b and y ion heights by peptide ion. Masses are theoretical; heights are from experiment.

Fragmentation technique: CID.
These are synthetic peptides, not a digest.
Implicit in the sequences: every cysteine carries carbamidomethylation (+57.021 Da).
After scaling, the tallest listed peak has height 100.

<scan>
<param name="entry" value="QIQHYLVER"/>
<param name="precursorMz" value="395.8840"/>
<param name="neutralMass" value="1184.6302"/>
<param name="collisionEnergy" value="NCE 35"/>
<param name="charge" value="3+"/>
<productMz>403.230 472.751 408.722 304.162 340.192 516.314 254.137 175.119 529.293 202.119 507.267 335.669 506.267 258.661 679.377 242.150 670.331 783.415 441.745</productMz>
<intensity>100 43 35 33 25 19 14 12 9 9 6 5 5 5 4 4 2 1 1</intensity>
<assignment>"y3" "y7^2" "y6^2" "y2" "y5^2" "y4" "b4^2" "y1" "y8^2" "y3^2" "b4" "b5^2" "b8^2" "y4^2" "y5" "b2" "b5" "b6" "b7^2"</assignment>
</scan>

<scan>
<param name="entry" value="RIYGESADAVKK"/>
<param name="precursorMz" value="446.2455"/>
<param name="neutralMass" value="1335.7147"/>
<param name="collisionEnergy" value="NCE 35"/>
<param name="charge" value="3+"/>
<productMz>560.340 359.708 619.320 490.277 706.352 631.377 433.256 718.409 316.192 374.276 223.160 280.674 270.192 275.208 892.416 147.113 777.389 353.680 1062.521 595.812 963.453 482.230 424.230 310.164 389.198 534.272 531.764 590.814 904.473 452.740 245.642 847.452 446.712 217.132 445.313 1067.537 138.108</productMz>
<intensity>100 93 93 38 36 35 32 25 25 22 18 18 16 15 10 10 10 9 9 6 5 5 5 3 2 2 2 1 1 1 1 1 1 1 1 1 1</intensity>
<assignment>"y5" "y7^2" "b5" "b4" "b6" "y6" "b3" "y7" "y6^2" "y3" "y4^2" "y5^2" "b2" "y2" "b8" "y1" "b7" "b6^2" "b10" "b11^2" "b9" "b9^2" "y8^2" "b5^2" "b7^2" "y10^2" "b10^2" "y11^2" "y9" "y9^2" "b4^2" "y8" "b8^2" "b3^2" "y4" "y10" "y2^2"</assignment>
</scan>

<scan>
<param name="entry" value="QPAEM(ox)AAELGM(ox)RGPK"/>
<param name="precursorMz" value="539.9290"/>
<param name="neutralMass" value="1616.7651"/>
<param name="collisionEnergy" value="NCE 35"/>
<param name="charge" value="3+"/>
<productMz>696.834 596.794 301.187 523.277 661.316 661.345 387.718 687.811 452.239 487.758 331.176 426.198 745.361 244.166 457.288 644.271 604.324 715.308 226.119 844.351 573.234 903.472 297.156 229.148 774.429 659.300 974.509</productMz>
<intensity>100 63 46 40 40 40 14 12 9 9 3 2 2 1 1 1 1 1 1 1 1 1 1 1 1 1 1</intensity>
<assignment>"y13^2" "y11^2" "y3" "y10^2" "y12^2" "y6" "y7^2" "b13^2" "y8^2" "y9^2" "y6^2" "b4" "y14^2" "y2" "y4" "b6" "y5" "b7" "b2" "b8" "b5" "y8" "b3" "y4^2" "y7" "b12^2" "y9"</assignment>
</scan>

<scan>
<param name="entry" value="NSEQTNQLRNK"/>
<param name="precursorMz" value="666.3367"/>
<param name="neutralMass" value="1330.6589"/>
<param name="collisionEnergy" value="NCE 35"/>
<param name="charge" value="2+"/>
<productMz>658.399 609.315 565.799 873.490 501.278 530.341 772.442 417.257 1001.549 1071.518 1185.561 331.125 593.284 560.231 261.156 802.333 536.263 915.417 459.183 1130.591 674.274 437.249 202.082 1217.623</productMz>
<intensity>100 14 13 12 9 9 9 8 7 6 5 4 3 3 3 3 2 2 1 1 1 1 1 1</intensity>
<assignment>"y5" "y10^2" "y9^2" "y7" "y8^2" "y4" "y6" "y3" "y8" "b9" "b10" "b3" "b10^2" "b5" "y2" "b7" "b9^2" "b8" "b4" "y9" "b6" "y7^2" "b2" "y10"</assignment>
</scan>

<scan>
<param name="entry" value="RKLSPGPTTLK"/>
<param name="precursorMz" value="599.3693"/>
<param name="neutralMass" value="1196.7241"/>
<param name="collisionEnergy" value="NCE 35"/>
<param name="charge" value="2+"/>
<productMz>1051.626 526.317 713.419 485.319 582.372 469.775 559.345 938.542 800.451 639.394 837.494 1041.630 361.245 398.287 260.197 462.292 419.251 913.535 521.319 736.446 616.366 285.203 457.271 357.213 368.727 280.176 320.200 291.690</productMz>
<intensity>100 100 77 76 75 71 47 39 36 32 30 29 27 24 22 17 16 16 14 10 9 8 8 5 5 2 1 1</intensity>
<assignment>"b10" "b10^2" "y7" "b4" "b5" "b9^2" "y5" "b9" "y8" "b6" "b8" "y10" "y3" "b3" "y2" "y4" "b8^2" "y9" "y10^2" "b7" "y6" "b2" "y9^2" "y7^2" "b7^2" "y5^2" "b6^2" "b5^2"</assignment>
</scan>

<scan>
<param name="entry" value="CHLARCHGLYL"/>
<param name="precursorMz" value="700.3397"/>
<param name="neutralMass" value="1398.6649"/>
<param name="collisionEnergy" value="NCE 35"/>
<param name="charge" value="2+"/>
<productMz>553.261 482.218 634.792 496.719 620.324 935.409 989.499 638.319 1102.583 298.097 411.181 918.461 602.330 465.271 468.208 295.165 798.350 992.430 762.360 1105.514 408.249 495.253 1268.578</productMz>
<intensity>100 86 79 33 19 15 9 9 9 9 8 7 6 6 6 6 4 3 3 3 2 2 1</intensity>
<assignment>"b9^2" "b4" "b10^2" "b8^2" "y10^2" "b7" "y8" "b5" "y9" "b2" "b3" "y7" "y5" "y4" "b7^2" "y2" "b6" "b8" "y6" "b9" "y3" "y8^2" "b10"</assignment>
</scan>

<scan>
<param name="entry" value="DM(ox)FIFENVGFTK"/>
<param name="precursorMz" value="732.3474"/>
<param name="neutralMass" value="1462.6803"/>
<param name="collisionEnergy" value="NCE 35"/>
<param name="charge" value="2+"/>
<productMz>941.473 410.138 1201.625 523.222 794.404 1054.557 452.250 263.070 665.362 670.291 1012.444 395.229 799.333 551.319 1216.534 1069.466 674.834 248.160 601.316 1317.582 913.376 471.240 333.184 1348.661</productMz>
<intensity>100 35 26 24 24 23 16 14 14 11 10 8 6 6 6 5 4 4 3 2 2 1 1 1</intensity>
<assignment>"y8" "b3" "y10" "b4" "y7" "y9" "y4" "b2" "y6" "b5" "b8" "y3" "b6" "y5" "b10" "b9" "y11^2" "y2" "y10^2" "b11" "b7" "y8^2" "y6^2" "y11"</assignment>
</scan>

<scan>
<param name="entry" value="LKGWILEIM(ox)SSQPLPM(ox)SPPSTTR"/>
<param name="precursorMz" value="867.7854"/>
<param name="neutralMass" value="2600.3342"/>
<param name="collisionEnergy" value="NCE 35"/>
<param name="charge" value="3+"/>
<productMz>989.472 495.240 840.498 806.942 1199.609 600.308 1402.740 658.352 745.384 750.400 751.369 701.874 824.887 1612.877 711.455 953.582 664.337 598.371 1163.595 1274.681 1102.556 1100.617 928.986 1180.585 972.502 485.287 1002.492 945.950 892.419 561.299 1069.555 1187.649 551.782 464.246 637.844 1059.035 1113.071 1327.667 477.295 1021.029 329.680 594.328 276.167 377.214 1214.119 373.196 1501.732 356.231 1244.632 1499.793 1943.997 281.153 243.147 299.208 855.468 1414.699 1856.965 1648.767</productMz>
<intensity>100 72 45 40 35 26 23 21 21 14 14 13 12 11 9 9 6 6 5 5 5 5 5 5 4 4 4 3 3 3 3 3 2 2 2 2 1 1 1 1 1 1 1 1 1 1 1 1 1 1 1 1 1 1 1 1 1 1</intensity>
<assignment>"y9" "y9^2" "b7" "b14^2" "y11" "y11^2" "b12" "y6" "y7" "b13^2" "y14^2" "b12^2" "y15^2" "b14" "b6" "b8" "y12^2" "b5" "b21^2" "b11" "y10" "b9" "b16^2" "y21^2" "b17^2" "b4" "y18^2" "y17^2" "y8" "y5" "b19^2" "b10" "y10^2" "y4" "b11^2" "y19^2" "b20^2" "y12" "b8^2" "b18^2" "y6^2" "b10^2" "y2" "y3" "b22^2" "y7^2" "y14" "b6^2" "y22^2" "b13" "b17" "y5^2" "b4^2" "b3" "b15^2" "y13" "b16" "y15"</assignment>
</scan>

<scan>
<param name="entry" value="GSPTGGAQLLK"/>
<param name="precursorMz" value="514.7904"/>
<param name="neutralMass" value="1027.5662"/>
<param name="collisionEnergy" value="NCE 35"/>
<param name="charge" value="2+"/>
<productMz>442.764 686.420 882.468 629.398 884.520 343.161 787.467 400.183 501.340 769.384 260.197 373.281 572.377 656.300 457.204 486.280 528.241 242.114 147.113 315.203 394.237 971.552</productMz>
<intensity>100 6 4 3 2 2 2 2 1 1 1 1 1 1 1 1 1 1 1 1 1 1</intensity>
<assignment>"y9^2" "y7" "b10" "y6" "y9" "b4" "y8" "b5" "y4" "b9" "y2" "y3" "y5" "b8" "b6" "y10^2" "b7" "b3" "y1" "y6^2" "y8^2" "y10"</assignment>
</scan>

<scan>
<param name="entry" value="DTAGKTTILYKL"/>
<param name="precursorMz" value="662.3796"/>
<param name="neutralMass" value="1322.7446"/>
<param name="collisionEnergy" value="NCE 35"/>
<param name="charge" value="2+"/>
<productMz>1064.562 604.866 901.499 554.342 851.524 260.197 788.415 423.260 536.344 1036.640 518.824 596.832 574.283 750.476 1107.677 473.235 979.619 649.428 345.140 675.331 1192.657 217.082 490.313 532.785 451.253 288.119 394.711 426.265 338.169 1208.725</productMz>
<intensity>100 73 61 41 35 35 27 26 26 20 16 13 12 11 8 8 6 6 5 4 3 2 2 2 2 1 1 1 1 1</intensity>
<assignment>"b10" "y11^2" "b9" "y10^2" "y7" "y2" "b8" "y3" "y4" "y9" "y9^2" "b11^2" "b6" "y6" "y10" "b5" "y8" "y5" "b4" "b7" "b11" "b2" "y8^2" "b10^2" "b9^2" "b3" "b8^2" "y7^2" "b7^2" "y11"</assignment>
</scan>

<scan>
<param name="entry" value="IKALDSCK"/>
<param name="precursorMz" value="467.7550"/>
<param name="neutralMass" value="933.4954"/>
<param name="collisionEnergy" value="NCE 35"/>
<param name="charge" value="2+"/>
<productMz>693.324 411.213 394.175 242.186 541.334 622.286 509.202 313.223 147.113 821.419 788.397 426.307 347.165 307.143 628.366 255.105 271.171</productMz>
<intensity>100 26 17 15 14 14 9 4 3 3 2 2 2 1 1 1 1</intensity>
<assignment>"y6" "y7^2" "y3" "b2" "b5" "y5" "y4" "b3" "y1" "y7" "b7" "b4" "y6^2" "y2" "b6" "y4^2" "b5^2"</assignment>
</scan>